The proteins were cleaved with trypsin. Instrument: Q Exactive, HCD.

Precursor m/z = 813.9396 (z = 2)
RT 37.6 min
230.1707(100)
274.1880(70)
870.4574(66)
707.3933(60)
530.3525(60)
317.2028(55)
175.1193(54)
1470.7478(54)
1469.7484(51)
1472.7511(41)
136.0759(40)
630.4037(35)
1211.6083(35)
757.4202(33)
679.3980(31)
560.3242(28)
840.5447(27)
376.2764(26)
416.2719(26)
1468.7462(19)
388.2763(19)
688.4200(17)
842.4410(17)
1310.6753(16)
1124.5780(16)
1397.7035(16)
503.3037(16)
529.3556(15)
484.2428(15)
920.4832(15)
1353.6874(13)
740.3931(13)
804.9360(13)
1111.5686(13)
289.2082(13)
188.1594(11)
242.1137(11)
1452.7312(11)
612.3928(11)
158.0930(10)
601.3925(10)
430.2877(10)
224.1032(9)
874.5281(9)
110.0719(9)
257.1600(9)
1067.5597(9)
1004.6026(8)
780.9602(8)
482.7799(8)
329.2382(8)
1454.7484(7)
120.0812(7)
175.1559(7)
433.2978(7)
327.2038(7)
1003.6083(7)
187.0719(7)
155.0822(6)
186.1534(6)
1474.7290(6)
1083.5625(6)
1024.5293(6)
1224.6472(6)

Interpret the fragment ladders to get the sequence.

The precursor appears at m/z 813.9396 with charge 2+; its neutral mass is 1625.865 Da.

Take water plus a proton (19.018) as the start and read the y series from the C-terminus:
y1 175.1193: +156.1015 = R
y2 274.1880: +99.0687 = V
y? 757.4202: +483.2322 = residues not identified by this step
y? 920.4832: +163.0630 = Y
y? 1067.5597: +147.0765 = F
y? 1124.5780: +57.0183 = G
y? 1211.6083: +87.0303 = S
y? 1310.6753: +99.0670 = V
Beyond the last y ion, up to the whole peptide (MH+): 316.20 = S with the terminal +229.16

Take a proton (1.007) as the start and read the b series from the N-terminus:
b1 317.2028: +316.1955 = S with the terminal +229.16
b2 416.2719: +99.0691 = V
b3 503.3037: +87.0318 = S
b4 560.3242: +57.0205 = G
b5 707.3933: +147.0691 = F
b6 870.4574: +163.0641 = Y
b8 1024.5293: +154.0719 = a gap, perhaps G + P
b9 1111.5686: +87.0393 = S
b10 1224.6472: +113.0786 = L/I
b11 1353.6874: +129.0402 = E
Gap between the last b ion and the whole peptide (MH+, less water): 255.17 = a gap, perhaps R + V

Combined: [TMT6plex]-SVSGFY[154.0719]SLEVR. These steps give only the mass of each gap. I and L are not distinguished.

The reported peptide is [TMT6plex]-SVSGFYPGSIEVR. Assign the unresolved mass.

PG weighs 154.074, for the gap of 154.0719.
The whole peptide comes to 1625.862 Da, against 1625.865 measured.

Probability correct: 99%
Peak annotations: 230.1707 is tag ion, 274.1880 is y2, 870.4574 is b6, 707.3933 is b5, 317.2028 is b1, 175.1193 is y1, 136.0759 is immonium Y, 1211.6083 is y11, 757.4202 is y7, 679.3980 is a5, 560.3242 is b4, 416.2719 is b2, 388.2763 is a2, 1310.6753 is y12, 1124.5780 is y10, 503.3037 is b3, 484.2428 is PGSIE internal, 920.4832 is y8, 1353.6874 is b11, 740.3931 is y7-NH3, 804.9360 is prec-H2O 2+, 1111.5686 is b9, 289.2082 is a1, 242.1137 is PGS internal, 158.0930 is y1-NH3, 224.1032 is PGS-H2O internal, 257.1600 is y2-NH3, 1067.5597 is y9, 120.0812 is immonium F, 155.0822 is PG internal, 1083.5625 is a9, 1024.5293 is b8, 1224.6472 is b10